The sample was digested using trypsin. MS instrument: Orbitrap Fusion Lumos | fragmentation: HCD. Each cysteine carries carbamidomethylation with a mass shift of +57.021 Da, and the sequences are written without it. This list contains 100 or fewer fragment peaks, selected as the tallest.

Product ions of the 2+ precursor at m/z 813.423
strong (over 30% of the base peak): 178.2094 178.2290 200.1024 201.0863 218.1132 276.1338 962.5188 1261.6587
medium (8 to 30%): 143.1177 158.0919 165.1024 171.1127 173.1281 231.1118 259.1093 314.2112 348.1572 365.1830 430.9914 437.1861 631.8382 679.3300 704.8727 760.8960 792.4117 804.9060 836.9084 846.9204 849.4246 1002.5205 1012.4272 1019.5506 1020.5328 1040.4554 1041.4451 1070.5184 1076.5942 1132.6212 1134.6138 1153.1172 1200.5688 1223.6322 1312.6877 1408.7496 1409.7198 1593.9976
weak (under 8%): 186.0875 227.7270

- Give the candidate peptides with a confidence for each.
  NAGGHK(+114.04)LGLGLEFQA (prob. 0.99)

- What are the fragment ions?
  218.1132: y2
365.1830: y3
186.0875: b2
437.1861: b5
679.3300: b6
792.4117: b7
849.4246: b8
962.5188: b9
1019.5506: b10
1132.6212: b11
1261.6587: b12
1408.7496: b13
704.8727: b13^2+
200.1024: y2-H2O
201.0863: y2-NH3
348.1572: y3-NH3
1002.5205: b10-NH3
158.0919: a2
804.9060: parent-NH3^2+
143.1177: internal-LG-CO
171.1127: internal-LG
276.1338: internal-FQ